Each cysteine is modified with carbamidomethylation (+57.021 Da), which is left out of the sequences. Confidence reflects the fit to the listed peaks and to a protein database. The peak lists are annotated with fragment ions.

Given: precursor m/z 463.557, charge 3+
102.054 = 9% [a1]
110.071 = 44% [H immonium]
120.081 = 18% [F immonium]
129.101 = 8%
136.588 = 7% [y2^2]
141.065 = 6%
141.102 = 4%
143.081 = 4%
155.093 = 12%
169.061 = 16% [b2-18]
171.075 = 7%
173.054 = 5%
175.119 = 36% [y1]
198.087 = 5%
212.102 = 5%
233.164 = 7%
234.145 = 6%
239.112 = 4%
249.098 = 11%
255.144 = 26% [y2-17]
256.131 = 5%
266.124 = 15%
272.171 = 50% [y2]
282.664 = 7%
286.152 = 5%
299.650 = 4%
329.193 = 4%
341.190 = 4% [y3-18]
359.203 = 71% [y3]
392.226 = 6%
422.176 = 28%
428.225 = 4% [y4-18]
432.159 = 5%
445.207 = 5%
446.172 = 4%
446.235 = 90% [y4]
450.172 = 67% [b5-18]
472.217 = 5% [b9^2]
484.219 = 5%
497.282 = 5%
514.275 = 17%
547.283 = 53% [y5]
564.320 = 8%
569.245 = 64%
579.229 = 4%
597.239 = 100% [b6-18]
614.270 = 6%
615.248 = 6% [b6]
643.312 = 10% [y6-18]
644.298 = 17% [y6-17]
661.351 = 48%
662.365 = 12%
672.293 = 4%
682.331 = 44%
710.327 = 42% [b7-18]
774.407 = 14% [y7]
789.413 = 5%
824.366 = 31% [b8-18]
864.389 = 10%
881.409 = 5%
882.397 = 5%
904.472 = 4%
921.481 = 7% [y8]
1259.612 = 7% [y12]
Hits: {"EGGSHFINTSSPR": "confident"}
Modifications: none | Calculated mass: 1387.6480 Da | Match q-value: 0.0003 | Precursor neutral mass: 1387.649 Da | Order not fixed by the main ion series: G2-H5, I7-N8

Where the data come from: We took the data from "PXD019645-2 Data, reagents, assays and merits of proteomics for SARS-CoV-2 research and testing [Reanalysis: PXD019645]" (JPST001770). The peptides come from proteins digested with trypsin. What were the spectra measured on? Orbitrap Fusion Lumos.